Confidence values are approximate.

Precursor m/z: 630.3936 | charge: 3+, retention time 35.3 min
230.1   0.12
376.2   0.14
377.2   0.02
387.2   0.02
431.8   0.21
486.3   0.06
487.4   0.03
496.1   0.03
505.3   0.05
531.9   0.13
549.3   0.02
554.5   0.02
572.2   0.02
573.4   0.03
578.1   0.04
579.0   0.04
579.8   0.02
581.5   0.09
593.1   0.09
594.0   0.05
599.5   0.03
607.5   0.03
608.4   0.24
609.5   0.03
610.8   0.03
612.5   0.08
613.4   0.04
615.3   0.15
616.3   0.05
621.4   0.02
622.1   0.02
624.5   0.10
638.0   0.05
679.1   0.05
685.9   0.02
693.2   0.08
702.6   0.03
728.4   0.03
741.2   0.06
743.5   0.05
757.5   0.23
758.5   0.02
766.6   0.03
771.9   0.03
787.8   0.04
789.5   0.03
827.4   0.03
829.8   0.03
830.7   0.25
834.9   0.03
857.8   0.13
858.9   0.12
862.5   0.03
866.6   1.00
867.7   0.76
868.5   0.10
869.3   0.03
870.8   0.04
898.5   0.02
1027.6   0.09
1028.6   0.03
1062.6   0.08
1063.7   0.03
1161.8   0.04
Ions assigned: y1+ +K[TMT6plex] 376.2, y3+ +K[TMT6plex]E 862.5, y3++ 431.8, y5+ +AE 1062.6, y5++ 531.9, y6+ +V 1161.8, y6++ 581.5, y7++ +I 638.0, y8++ +E 702.6, y9++ +Q 766.6, b2+ +K[TMT6plex]Q 486.3, b3+ +E 615.3, b4+ +I 728.4, b6+ +VA 898.5, b7+ +E 1027.6, b9++ or y9-H2O++ 757.5, precursor-H2O+++ 624.5, y1+ M+1 377.2, b3+ M+1 616.3, b7+ M+1 1028.6, y5+ M+1 1063.7
Rank 1: K[TMT6plex]QEIVAEK[TMT6plex]EK[TMT6plex]
Confidence: 90%
Alternative assignments: [TMT6plex]-KQEIVAEK[TMT6plex]EK[TMT6plex] 5%
Too few site-determining ions to place the modification firmly.
Theoretical neutral mass: 1888.1602 Da
Precursor mass error: -0.6 ppm
Cleavages seen: 8 of 9
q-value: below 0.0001
Source protein: Coronin-1C (CORO1C, Q9ULV4)
Taxon: Homo sapiens
Precursor neutral mass: 1888.159 Da
Order taken from the database: K8-E9

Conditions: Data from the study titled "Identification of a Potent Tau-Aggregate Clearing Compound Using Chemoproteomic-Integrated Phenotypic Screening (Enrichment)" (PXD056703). Organism: Homo sapiens. Recorded for this sample: strain: SH-SY5Y; material: cell lysate; extract: streptavidin enrichment of probe-labelled proteins. The proteins were cleaved with trypsin. Instrument used: Orbitrap Fusion Lumos. Fragmentation used: CID. MS2 resolution: low (0.5 m/z tolerance).